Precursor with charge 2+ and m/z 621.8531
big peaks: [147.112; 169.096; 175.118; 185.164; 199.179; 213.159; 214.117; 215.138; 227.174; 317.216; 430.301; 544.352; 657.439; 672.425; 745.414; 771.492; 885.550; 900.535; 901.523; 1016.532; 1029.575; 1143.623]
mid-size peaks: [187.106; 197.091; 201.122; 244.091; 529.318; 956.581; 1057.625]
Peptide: VNEEVEIIGIK, firm, 99%
PTMs: none
Molecular formula: C55H95N13O19
Backbone bonds with an ion: 8 of 10
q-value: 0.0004
Neutral mass: 1241.692 Da
Stretches of unproven order: E6-I7, G9-I10
Assigned peaks: {"147.112": "y1", "197.091": "b2-NH3", "214.117": "b2", "317.216": "y3", "430.301": "y4", "672.425": "y6", "771.492": "y7", "900.535": "y8", "1029.575": "y9", "1143.623": "y10"}

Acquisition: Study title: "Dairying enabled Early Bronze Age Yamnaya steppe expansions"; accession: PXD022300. Experimental condition: organism: Homo sapiens; material: dental calculus (ancient). For digestion, trypsin was used. MS instrument: Q Exactive HF.